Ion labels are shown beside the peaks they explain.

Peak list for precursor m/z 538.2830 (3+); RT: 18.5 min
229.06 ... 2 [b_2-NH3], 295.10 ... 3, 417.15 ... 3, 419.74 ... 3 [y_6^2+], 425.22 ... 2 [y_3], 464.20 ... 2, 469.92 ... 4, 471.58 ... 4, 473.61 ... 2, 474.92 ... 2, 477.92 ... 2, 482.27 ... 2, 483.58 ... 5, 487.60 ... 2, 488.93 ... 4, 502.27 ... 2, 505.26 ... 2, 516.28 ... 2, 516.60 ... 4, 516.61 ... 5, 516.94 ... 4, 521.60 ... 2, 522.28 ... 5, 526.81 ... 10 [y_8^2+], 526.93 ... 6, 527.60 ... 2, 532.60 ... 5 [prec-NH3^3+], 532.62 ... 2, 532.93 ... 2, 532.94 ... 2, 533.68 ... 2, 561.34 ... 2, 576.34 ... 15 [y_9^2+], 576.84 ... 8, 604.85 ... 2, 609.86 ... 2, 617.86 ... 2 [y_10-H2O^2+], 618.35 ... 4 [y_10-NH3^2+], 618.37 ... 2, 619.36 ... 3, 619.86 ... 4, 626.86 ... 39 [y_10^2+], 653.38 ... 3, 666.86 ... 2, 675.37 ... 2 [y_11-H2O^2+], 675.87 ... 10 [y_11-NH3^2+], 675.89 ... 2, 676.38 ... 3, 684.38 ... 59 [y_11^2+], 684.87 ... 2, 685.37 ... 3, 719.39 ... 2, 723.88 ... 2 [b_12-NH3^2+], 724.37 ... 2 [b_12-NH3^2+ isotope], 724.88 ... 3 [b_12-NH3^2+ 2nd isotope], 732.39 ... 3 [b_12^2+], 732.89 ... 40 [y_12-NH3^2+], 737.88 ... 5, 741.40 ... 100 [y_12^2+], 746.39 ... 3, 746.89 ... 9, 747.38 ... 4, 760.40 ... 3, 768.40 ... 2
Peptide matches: {"MNDTVTIRTRKFM": "50%", "MNDTVTLRTRKFM": "50%"}

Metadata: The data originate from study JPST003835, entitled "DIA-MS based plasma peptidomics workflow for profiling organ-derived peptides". The sample originates from Mus musculus. Sample details: material: pancreas; extract: endogenous peptide extract. The workflow contained no protease digestion step. The mass spectrometer was timsTOF HT.